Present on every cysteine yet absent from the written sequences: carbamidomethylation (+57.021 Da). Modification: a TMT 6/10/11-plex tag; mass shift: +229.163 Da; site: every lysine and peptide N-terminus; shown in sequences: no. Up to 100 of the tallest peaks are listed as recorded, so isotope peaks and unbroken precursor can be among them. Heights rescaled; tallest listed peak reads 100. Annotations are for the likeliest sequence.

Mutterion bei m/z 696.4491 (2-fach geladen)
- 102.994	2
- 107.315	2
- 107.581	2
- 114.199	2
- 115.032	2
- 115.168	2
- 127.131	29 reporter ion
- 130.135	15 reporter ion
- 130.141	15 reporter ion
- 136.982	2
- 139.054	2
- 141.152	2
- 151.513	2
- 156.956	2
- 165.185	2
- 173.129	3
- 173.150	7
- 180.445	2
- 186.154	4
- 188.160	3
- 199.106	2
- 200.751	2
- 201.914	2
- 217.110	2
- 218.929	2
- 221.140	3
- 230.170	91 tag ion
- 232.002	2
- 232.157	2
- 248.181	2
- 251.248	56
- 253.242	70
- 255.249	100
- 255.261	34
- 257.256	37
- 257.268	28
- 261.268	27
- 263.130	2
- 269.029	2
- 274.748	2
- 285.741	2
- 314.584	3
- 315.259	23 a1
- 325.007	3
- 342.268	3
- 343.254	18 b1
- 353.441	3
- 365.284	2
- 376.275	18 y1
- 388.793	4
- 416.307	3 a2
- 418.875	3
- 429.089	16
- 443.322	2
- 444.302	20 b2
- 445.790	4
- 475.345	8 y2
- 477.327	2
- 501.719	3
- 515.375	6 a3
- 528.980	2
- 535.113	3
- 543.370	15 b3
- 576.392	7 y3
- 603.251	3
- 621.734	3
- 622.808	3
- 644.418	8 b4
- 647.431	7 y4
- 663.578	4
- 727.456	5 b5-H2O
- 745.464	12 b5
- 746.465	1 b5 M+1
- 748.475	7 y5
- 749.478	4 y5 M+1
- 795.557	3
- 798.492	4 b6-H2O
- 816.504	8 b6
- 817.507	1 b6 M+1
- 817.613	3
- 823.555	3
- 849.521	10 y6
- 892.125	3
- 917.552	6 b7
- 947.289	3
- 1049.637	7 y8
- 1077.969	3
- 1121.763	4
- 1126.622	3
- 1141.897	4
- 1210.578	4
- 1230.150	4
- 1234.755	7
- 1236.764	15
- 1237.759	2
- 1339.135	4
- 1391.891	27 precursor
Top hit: ITVTTATVK (0.99)
Modified residues: only the fixed ones | Precursor error: +2.5 ppm | Intensity explained: 40% | Protein: Pre-mRNA-processing factor 40 homolog A (A0A3Q2CDR4) | Residues: 212-220 | Species: Cyprinodon variegatus | Neutral mass: 1390.884 Da | Residues the ladder does not order: none

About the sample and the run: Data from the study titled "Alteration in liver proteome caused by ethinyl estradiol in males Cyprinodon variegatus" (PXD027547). This sample is of Cyprinodon variegatus origin. The digesting enzyme was trypsin. The mass spectrometer used for acquisition was LTQ Orbitrap Elite.